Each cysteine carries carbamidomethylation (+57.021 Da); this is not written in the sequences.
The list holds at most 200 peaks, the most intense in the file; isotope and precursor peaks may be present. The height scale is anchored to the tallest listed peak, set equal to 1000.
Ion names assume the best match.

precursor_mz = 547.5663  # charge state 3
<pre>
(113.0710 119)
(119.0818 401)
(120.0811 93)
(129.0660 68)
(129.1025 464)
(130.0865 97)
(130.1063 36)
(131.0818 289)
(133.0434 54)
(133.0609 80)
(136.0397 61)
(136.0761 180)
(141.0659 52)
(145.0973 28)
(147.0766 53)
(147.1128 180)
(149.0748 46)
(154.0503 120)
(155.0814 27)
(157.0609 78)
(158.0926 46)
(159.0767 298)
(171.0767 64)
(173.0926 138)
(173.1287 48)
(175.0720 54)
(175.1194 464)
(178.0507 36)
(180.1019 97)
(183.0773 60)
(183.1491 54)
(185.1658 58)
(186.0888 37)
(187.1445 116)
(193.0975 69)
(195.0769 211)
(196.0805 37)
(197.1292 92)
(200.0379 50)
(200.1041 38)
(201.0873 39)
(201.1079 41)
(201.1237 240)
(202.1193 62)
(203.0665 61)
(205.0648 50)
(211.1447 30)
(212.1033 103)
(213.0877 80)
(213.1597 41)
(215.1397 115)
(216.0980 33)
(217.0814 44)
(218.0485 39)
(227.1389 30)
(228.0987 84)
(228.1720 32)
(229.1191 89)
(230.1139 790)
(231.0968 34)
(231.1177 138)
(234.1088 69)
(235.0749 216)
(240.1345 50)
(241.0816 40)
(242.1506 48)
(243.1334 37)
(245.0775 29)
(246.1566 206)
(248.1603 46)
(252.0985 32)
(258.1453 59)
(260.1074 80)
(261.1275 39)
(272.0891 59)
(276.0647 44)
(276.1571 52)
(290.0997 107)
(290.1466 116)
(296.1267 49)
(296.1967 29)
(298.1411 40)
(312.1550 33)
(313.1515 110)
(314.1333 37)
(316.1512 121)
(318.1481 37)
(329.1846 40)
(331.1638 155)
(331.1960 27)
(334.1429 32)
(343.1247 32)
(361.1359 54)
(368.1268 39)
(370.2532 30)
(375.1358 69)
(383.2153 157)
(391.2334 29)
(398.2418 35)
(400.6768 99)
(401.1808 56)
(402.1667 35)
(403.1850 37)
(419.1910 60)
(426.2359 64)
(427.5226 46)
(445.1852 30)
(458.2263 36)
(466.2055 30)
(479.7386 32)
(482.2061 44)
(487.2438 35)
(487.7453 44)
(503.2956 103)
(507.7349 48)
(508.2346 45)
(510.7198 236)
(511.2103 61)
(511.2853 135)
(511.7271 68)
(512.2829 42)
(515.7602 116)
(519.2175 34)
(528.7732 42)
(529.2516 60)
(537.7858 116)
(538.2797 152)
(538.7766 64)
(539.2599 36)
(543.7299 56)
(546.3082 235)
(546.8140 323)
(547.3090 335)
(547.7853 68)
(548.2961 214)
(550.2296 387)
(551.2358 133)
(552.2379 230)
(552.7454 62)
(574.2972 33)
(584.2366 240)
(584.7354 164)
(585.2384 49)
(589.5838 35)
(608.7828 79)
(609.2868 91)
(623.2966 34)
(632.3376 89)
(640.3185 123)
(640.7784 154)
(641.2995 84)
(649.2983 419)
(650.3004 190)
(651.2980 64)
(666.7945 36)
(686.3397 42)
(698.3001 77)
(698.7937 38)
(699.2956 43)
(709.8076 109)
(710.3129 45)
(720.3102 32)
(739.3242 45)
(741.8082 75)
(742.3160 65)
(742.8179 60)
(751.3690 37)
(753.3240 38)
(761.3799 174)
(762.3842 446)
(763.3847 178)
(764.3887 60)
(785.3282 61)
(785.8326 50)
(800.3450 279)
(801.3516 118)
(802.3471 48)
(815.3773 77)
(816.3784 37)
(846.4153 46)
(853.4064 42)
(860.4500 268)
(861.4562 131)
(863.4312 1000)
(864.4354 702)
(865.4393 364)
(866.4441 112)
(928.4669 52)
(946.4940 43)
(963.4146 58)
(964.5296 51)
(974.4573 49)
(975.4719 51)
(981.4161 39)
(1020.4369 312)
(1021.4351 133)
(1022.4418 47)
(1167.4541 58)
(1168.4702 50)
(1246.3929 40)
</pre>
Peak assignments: 175.1194 y_1, 246.1566 y_2, 383.2153 y_3, 640.3185 y_5, 800.3450 y_6, 400.6768 y_6(2+), 963.4146 y_7, 482.2061 y_7(2+), 1020.4369 y_8, 510.7198 y_8(2+), 1167.4541 y_9, 584.2366 y_9(2+), 640.7784 y_10(2+), 698.3001 y_11(2+), 741.8082 y_12(2+), 785.3282 y_13(2+), 159.0767 b_2, 361.1359 b_4, 158.0926 y_1-NH3, 623.2966 y_5-NH3, 552.2379 y_9-CH4SO(2+), 608.7828 y_10-CH4SO(2+), 709.8076 y_12-CH4SO(2+), 753.3240 y_13-CH4SO(2+), 141.0659 b_2-H2O, 228.0987 b_3-H2O, 343.1247 b_4-H2O, 131.0818 a_2, 272.0891 internal SSD-H2O, 290.0997 internal SSD, 298.1411 internal SDL-H2O, 316.1512 internal SDL, 318.1481 internal LM[Oxidation]G, 368.1268 internal M[Oxidation]GY, 403.1850 internal SSDL, 466.2055 internal EQHA, 133.0434 imm(C(cam)), 136.0761 imm(Y), 401.1808 y_6(2+) iso1, 584.7354 y_9(2+) iso1, 585.2384 y_9(2+) iso2, 609.2868 y_10-CH4SO(2+) iso1, 710.3129 y_12-CH4SO(2+) iso1, 742.3160 y_12(2+) iso1, 742.8179 y_12(2+) iso2, 785.8326 y_13(2+) iso1, 801.3516 y_6 iso1, 1021.4351 y_8 iso1, 1022.4418 y_8 iso2
First choice: ASSDLM[Oxidation]GYCEQHAR
ID confidence: 99%
Modified residues: oxidation on M6
Monoisotopic mass: 1639.6719 Da
Mass error: +3.2 ppm
Intensity explained: 26%
Cleavages seen: 12 of 13
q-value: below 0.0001
Protein: Guanine nucleotide-binding protein G(I)/G(S)/G(O) subunit gamma-7 (Gng7, Q61016)
Species: Mus musculus
Precursor neutral mass: 1639.677 Da

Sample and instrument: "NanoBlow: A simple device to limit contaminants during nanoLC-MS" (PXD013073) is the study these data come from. Sample source (organism): Mus musculus. Sample details: material: brain tryptic digest; dose: 100 ng peptide injected. Digestion was done with trypsin. Acquisition: HCD on Q Exactive.